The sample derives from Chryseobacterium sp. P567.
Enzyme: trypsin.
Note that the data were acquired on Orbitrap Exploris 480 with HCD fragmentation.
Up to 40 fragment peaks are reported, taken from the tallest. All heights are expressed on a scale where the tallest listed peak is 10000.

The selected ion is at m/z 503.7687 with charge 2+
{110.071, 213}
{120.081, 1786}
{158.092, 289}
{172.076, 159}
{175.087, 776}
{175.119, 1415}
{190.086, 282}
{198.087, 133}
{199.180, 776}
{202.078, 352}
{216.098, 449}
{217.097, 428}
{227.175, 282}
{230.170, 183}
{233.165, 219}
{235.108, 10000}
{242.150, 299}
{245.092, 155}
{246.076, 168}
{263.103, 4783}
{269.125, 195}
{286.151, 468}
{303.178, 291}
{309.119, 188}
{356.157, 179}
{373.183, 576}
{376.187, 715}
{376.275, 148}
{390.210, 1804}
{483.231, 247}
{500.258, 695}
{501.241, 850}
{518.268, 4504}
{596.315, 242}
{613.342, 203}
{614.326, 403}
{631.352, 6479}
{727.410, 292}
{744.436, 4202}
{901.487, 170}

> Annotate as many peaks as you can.
y1 +R at 175.119, y2 +Q at 303.178, y3 +S at 390.210, y4 +Q at 518.268, y5 +L at 631.352, y6 +L at 744.436, b2 +DF at 263.103, b3 +L at 376.187, y1-NH3 at 158.092, y2-NH3 at 286.151, y3-NH3 at 373.183, y4-H2O at 500.258, y4-NH3 at 501.241, y5-H2O at 613.342, y5-NH3 at 614.326, y6-NH3 at 727.410, b2-H2O at 245.092, a2 at 235.108, int(QS-H2O) at 198.087, int(LL-CO) at 199.180, int(QS) at 216.098, int(LL) at 227.175, int(LQ) at 242.150, imm. F at 120.081

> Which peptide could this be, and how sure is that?
1) DFLLQSQR [high]

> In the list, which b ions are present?
b2 and b3.

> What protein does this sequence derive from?
Cytidylate kinase (cmk, A0AAD0YT19, Chryseobacterium indologenes), residues 112 to 119 (shared; other genes: 1).

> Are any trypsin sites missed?
No missed sites.

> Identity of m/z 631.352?
The peak at m/z 631.352 belongs to y5, i.e. the last 5 residues (LQSQR), charge 1+.